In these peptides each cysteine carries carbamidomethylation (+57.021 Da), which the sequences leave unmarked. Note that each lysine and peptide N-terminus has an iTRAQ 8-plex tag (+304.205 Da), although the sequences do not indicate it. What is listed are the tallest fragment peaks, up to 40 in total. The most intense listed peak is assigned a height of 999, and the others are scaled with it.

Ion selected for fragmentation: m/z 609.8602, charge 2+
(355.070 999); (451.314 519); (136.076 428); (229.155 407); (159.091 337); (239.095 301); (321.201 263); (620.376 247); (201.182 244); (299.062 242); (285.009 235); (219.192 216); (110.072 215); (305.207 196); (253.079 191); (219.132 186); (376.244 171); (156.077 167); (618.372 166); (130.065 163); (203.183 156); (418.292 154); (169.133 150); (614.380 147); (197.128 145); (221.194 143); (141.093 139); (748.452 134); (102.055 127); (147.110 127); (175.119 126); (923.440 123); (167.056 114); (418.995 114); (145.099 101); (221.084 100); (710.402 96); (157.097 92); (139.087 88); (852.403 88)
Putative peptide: SATLALEPL - 0.25; another sequence or form - 0.75
Neutral mass: 1217.706 Da
Marked peaks: 102.06 E immonium, 229.16 y2, 748.45 b5

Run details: The sample was obtained from Penaeus vannamei. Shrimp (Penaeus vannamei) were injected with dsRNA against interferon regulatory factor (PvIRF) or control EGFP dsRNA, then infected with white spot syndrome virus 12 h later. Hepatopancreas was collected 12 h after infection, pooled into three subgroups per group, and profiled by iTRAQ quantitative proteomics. Sample details: material: hepatopancreas; treatment: white spot syndrome virus infection; time: 12 h post infection. The peptides come from proteins digested with trypsin. Acquisition was done on Q Exactive HF.